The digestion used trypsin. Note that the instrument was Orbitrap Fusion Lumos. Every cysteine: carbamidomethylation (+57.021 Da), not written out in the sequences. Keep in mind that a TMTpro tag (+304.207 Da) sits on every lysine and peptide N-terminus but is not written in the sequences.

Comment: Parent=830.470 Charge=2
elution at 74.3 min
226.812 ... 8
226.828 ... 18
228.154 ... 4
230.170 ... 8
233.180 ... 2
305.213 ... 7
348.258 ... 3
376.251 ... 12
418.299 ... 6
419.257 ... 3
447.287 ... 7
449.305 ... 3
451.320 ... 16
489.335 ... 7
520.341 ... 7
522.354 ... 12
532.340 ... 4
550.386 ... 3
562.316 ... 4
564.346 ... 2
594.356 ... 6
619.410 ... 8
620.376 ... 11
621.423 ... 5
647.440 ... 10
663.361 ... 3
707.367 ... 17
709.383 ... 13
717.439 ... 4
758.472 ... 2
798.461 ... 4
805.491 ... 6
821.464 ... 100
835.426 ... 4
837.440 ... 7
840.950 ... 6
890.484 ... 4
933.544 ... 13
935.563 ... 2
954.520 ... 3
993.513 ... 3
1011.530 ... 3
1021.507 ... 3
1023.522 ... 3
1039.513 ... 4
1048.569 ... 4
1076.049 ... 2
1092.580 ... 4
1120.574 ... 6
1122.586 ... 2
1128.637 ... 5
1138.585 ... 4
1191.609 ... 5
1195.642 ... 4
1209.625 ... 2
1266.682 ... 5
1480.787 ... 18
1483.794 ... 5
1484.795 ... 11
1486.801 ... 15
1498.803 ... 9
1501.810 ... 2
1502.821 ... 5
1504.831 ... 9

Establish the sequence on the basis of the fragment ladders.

The precursor appears at m/z 830.470 with charge 2+; its neutral mass is 1658.925 Da.

Starting from water plus a proton (19.018), the y series reads from the C-terminus:
y1 451.320: +432.302 = K(+304.21)
y2 522.354: +71.034 = A
y3 621.423: +99.069 = V
Gap between the last y ion and the whole peptide (MH+): 1038.51 = an unresolved gap

The b-ion series, read from the N-terminus, with a start of 1.007 (one proton):
b1 376.251: +375.244 = A with the terminal +304.21
b2 447.287: +71.036 = A
b3 594.356: +147.069 = F
b4 709.383: +115.027 = D
b5 837.440: +128.057 = Q
b? 1039.513: +202.073 = a gap (could be A + M, or D + S, in either order)
b? 1138.585: +99.072 = V
b? 1209.625: +71.040 = A
Last b ion to MH+ minus water: 432.30 = K(+304.21)

What the steps support is AAFDQ<202.073>VAK; they leave the rest open.

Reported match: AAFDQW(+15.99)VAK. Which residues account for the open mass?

The gap of 202.073 is W(+15.99), calculated 202.074.
Its calculated mass is 1658.928 Da, and the precursor gives 1658.925.

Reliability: high, 90%
Identified fragments: {"821.464": "parent-18(2+)", "451.320": "y1", "709.383": "b4", "376.251": "b1", "522.354": "y2", "837.440": "b5", "447.287": "b2", "305.213": "intact tag", "594.356": "b3", "805.491": "y4-18", "1120.574": "b7-18", "1191.609": "b8-18", "621.423": "y3", "1266.682": "y8-18", "1195.642": "y7-18", "1138.585": "b7", "1039.513": "b6", "1048.569": "y6-18", "1021.507": "b6-18", "348.258": "a1", "1209.625": "b8"}